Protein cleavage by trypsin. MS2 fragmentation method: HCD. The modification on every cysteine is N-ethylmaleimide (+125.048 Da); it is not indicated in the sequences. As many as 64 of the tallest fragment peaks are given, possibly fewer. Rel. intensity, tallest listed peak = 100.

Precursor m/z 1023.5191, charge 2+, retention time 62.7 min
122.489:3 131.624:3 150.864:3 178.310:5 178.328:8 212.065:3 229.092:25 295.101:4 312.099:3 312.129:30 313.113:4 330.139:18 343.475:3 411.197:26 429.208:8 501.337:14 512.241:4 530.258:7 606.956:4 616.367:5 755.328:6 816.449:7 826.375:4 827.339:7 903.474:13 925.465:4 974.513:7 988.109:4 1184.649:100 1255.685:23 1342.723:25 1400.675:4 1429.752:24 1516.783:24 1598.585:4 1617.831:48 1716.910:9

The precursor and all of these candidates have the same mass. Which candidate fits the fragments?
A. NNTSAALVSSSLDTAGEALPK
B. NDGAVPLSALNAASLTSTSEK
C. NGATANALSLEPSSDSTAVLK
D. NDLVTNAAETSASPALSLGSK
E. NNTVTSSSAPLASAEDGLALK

It's E: NNTVTSSSAPLASAEDGLALK. b and y ions matched to peaks: 3 for A, 0 for B, 0 for C, 0 for D and 16 for E.

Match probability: 99%
Ions assigned:
| m/z | ion |
|---|---|
| 1184.649 | y12 |
| 1617.831 | y17 |
| 312.129 | b3-18 |
| 411.197 | b4-18 |
| 1342.723 | y14 |
| 229.092 | b2 |
| 1516.783 | y16 |
| 1429.752 | y15 |
| 1255.685 | y13 |
| 330.139 | b3 |
| 501.337 | y5 |
| 903.474 | y9 |
| 1716.910 | y18 |
| 429.208 | b4 |
| 974.513 | y10 |
| 816.449 | y8 |
| 530.258 | b5 |
| 616.367 | y6 |
| 512.241 | b5-18 |
| 313.113 | b3-17 |
| 212.065 | b2-17 |